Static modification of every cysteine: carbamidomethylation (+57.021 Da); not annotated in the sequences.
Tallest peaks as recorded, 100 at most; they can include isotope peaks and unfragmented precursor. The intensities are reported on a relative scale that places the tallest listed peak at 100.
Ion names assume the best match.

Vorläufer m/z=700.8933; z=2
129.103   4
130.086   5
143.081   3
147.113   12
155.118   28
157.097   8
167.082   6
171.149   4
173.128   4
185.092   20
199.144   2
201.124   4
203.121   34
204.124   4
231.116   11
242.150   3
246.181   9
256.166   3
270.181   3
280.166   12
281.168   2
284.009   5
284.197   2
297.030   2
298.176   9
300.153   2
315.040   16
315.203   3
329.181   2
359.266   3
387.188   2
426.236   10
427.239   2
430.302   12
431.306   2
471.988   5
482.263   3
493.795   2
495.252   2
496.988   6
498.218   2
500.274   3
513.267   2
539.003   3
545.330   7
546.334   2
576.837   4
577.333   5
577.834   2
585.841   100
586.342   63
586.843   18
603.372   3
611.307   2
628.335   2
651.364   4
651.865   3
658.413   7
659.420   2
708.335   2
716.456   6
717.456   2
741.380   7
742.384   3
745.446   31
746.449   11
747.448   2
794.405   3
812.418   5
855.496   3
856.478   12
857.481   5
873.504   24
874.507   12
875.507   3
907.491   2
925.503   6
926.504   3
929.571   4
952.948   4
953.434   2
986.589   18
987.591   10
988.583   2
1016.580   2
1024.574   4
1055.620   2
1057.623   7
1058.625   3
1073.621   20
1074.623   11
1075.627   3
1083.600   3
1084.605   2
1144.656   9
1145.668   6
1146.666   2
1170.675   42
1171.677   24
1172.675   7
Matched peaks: 147.113 (y1 +K), 246.181 (y2 +V), 359.266 (y3 +L), 430.302 (y4 +A), 545.330 (y5 +D), 658.413 (y6 +L), 745.446 (y7 +S), 873.504 (y8 +Q), 986.589 (y9 +I), 493.795 (y9²⁺), 1073.621 (y10 +S), 1170.675 (y11 +P), 585.841 (y11²⁺), 651.364 (y12²⁺ +M), 231.116 (b2 +VM), 129.103 (y1-H2O), 130.086 (y1-NH3), 855.496 (y8-H2O), 856.478 (y8-NH3), 1055.620 (y10-H2O), 576.837 (y11-H2O²⁺), 577.333 (y11-NH3²⁺), 203.121 (a2), 157.097 (int PS-CO), 167.082 (int PS-H2O), 173.128 (int SI-CO), 185.092 (int PS), 201.124 (int SI), 242.150 (int IQ), 280.166 (int PSI-H2O), 284.197 (int ALV), 298.176 (int PSI), 300.153 (int LDA), 329.181 (int SIQ), 387.188 (int SLDA), 426.236 (int PSIQ), 513.267 (int PSIQS), 204.124 (a2 iso1), 281.168 (int PSI-H2O iso1), 427.239 (int PSIQ iso1), 431.306 (y4 iso1), 546.334 (y5 iso1), 577.834 (y11-NH3²⁺ iso1), 586.342 (y11²⁺ iso1), 586.843 (y11²⁺ iso2), 651.865 (y12²⁺ iso1), 659.420 (y6 iso1), 746.449 (y7 iso1), 747.448 (y7 iso2), 857.481 (y8-NH3 iso1), 874.507 (y8 iso1), 875.507 (y8 iso2), 987.591 (y9 iso1), 1074.623 (y10 iso1), 1075.627 (y10 iso2), 1171.677 (y11 iso1), 1172.675 (y11 iso2)
Candidate peptides: {"VMPSIQSLDALVK": "99%"}
Chemical formula: C62H109N15O19S
Calculated monoisotopic mass: 1399.7745 Da
Mass error: -1.7 ppm
Intensity explained: 77%
Organism: Homo sapiens
Precursor neutral mass: 1399.772 Da
Residues whose order the peaks leave open: none

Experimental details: Sample organism: Homo sapiens. Fragmentation type: HCD.